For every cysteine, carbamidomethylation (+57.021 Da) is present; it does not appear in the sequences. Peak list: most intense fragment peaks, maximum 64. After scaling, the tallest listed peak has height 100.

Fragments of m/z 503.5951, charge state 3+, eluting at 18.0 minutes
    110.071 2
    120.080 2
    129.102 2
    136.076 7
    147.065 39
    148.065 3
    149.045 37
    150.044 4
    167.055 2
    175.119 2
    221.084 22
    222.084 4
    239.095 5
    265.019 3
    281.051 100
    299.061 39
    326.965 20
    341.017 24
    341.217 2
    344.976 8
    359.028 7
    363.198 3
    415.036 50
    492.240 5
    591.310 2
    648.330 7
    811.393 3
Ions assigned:
- y6, 648.33
- imm Y, 136.08
- y4, 492.24
- y7, 811.39
- y3, 363.20
- y5, 591.31
- y1, 175.12
- b3, 341.22
Call: QVLTQQYGVESTR
Confidence: 90%
Calculated monoisotopic mass: 1507.7631 Da; Matched intensity: 8%; Cleavages seen: 7 of 12; Precursor neutral mass: 1507.763 Da; Residues the ladder does not order: Q1-L3, T4-Q6, S11-T12

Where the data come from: Cleavage enzyme: trypsin. Mass spectrometer: Orbitrap Astral.